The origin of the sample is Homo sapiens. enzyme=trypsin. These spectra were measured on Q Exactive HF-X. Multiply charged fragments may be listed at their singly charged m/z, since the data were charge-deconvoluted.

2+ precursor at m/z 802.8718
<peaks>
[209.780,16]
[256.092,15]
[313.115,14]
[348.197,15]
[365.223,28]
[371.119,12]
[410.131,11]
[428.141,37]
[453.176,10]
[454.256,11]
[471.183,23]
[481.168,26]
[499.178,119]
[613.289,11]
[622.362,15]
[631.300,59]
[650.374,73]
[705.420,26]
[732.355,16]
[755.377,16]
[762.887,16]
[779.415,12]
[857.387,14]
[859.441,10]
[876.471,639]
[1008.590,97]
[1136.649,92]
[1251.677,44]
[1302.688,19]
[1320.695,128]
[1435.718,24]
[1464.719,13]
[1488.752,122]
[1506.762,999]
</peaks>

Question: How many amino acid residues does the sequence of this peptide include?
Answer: 15 residues in total.

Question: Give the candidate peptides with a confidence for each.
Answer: ADS(+79.97)DGAK(+4.03)PEPVAMAR(+6.02) [almost certain]

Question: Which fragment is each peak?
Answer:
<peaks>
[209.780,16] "n/a"
[256.092,15] "b3-H3PO4"
[313.115,14] "n/a"
[348.197,15] "n/a"
[365.223,28] "n/a"
[371.119,12] "b4-H3PO4"
[410.131,11] "n/a"
[428.141,37] "b5-H3PO4"
[453.176,10] "n/a"
[454.256,11] "y4"
[471.183,23] "n/a"
[481.168,26] "n/a"
[499.178,119] "b6-H3PO4"
[613.289,11] "n/a"
[622.362,15] "n/a"
[631.300,59] "b7-H3PO4"
[650.374,73] "y6"
[705.420,26] "n/a"
[732.355,16] "n/a"
[755.377,16] "n/a"
[762.887,16] "n/a"
[779.415,12] "y7"
[857.387,14] "b9-H3PO4"
[859.441,10] "y8-NH3"
[876.471,639] "y8"
[1008.590,97] "y9"
[1136.649,92] "y11"
[1251.677,44] "y12"
[1302.688,19] "n/a"
[1320.695,128] "y13-H3PO4"
[1435.718,24] "y14-H3PO4"
[1464.719,13] "n/a"
[1488.752,122] "n/a"
[1506.762,999] "n/a"
</peaks>